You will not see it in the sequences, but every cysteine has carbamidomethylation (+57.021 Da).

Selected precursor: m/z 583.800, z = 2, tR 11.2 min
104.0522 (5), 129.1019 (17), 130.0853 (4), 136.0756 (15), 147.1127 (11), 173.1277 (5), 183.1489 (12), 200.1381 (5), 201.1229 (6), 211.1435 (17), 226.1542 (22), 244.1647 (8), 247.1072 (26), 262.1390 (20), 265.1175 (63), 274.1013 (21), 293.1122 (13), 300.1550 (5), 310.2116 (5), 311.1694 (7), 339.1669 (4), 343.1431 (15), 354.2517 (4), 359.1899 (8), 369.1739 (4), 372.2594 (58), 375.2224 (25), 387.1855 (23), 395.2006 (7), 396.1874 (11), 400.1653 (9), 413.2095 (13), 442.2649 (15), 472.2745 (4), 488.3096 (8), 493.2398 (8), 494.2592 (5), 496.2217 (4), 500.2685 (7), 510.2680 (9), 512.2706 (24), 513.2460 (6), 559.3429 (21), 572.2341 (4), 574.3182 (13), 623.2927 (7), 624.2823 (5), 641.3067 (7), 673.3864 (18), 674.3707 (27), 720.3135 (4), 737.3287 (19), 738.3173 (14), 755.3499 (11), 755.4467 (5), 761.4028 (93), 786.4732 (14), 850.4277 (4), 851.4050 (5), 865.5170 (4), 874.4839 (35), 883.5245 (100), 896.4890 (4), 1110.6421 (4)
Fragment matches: 147.1127 y1 +K | 262.1390 y2 +D | 375.2224 y3 +L | 488.3096 y4 +L | 559.3429 y5 +A | 674.3707 y6 +D | 761.4028 y7 +S | 874.4839 y8 +L | 293.1122 b2 +EY | 129.1019 y1-H2O | 130.0853 y1-NH3 | 510.2680 y9-H2O++ | 265.1175 a2 | 274.1013 internal SDA | 300.1550 internal DAL | 387.1855 internal LSDA | 136.0756 imm. Y
Candidate peptides:
1. EYLSDALLDK | 99%
Elemental formula: C52H83N11O19; Calculated monoisotopic mass: 1165.5867 Da; Share of listed intensity explained: 42%; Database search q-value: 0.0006; Residues the ladder does not order: E1-Y2

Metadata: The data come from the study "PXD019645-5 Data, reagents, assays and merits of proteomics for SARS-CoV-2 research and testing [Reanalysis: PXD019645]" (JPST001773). The proteins were cleaved with trypsin. Acquisition instrument: Orbitrap Fusion Lumos.